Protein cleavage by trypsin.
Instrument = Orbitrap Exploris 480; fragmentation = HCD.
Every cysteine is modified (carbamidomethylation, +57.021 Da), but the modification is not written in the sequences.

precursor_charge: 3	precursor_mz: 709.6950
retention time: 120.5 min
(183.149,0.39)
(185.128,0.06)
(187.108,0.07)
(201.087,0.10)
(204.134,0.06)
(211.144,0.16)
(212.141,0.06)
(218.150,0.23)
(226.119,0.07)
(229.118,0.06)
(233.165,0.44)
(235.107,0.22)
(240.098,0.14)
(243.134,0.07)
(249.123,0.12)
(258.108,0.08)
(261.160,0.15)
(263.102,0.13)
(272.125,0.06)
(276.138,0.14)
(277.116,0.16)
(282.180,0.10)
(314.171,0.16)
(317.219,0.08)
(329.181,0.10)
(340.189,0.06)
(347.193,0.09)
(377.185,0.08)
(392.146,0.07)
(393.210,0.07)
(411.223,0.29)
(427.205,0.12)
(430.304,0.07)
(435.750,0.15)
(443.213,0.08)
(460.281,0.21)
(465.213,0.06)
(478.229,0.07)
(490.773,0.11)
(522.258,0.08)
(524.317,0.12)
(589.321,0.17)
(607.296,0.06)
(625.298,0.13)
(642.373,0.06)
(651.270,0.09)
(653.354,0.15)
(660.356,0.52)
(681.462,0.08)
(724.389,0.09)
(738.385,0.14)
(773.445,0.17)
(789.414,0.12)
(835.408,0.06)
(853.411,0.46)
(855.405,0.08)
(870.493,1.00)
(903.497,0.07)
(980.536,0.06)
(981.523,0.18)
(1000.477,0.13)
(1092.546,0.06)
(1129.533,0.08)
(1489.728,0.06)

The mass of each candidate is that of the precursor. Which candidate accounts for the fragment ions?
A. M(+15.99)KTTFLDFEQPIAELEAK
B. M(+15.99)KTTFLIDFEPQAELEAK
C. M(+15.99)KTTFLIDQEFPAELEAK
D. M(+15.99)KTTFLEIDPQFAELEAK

Candidate A, M(+15.99)KTTFLDFEQPIAELEAK. The b and y ion matches total 17 for A, 10 for B, 10 for C and 10 for D.

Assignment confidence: 99%
Assigned peaks:
218.15  y2
347.19  y3
460.28  y4
589.32  y5
660.36  y6
773.45  y7
870.49  y8
435.75  y8^2+
276.14  b2
377.19  b3
478.23  b4
625.30  b5
738.39  b6
853.41  b7
427.21  b7^2+
1000.48  b8
1129.53  b9
329.18  y3-18
980.54  y9-18
981.52  y9-17
490.77  y9-18^2+
212.14  b2-64
607.30  b5-18
789.41  b7-64
835.41  b7-18
183.15  int PI-28
185.13  int IA
201.09  int AE
211.14  int PI
226.12  int QP
229.12  int LD
233.17  int FL-28
235.11  int DF-28
240.10  int EQ-18
243.13  int EL
249.12  int TF
258.11  int EQ
261.16  int FL
263.10  int DF
277.12  int FE
282.18  int PIA
314.17  int IAE
392.15  int DFE
411.22  int PIAE
443.21  int AELE
653.35  int PIAELE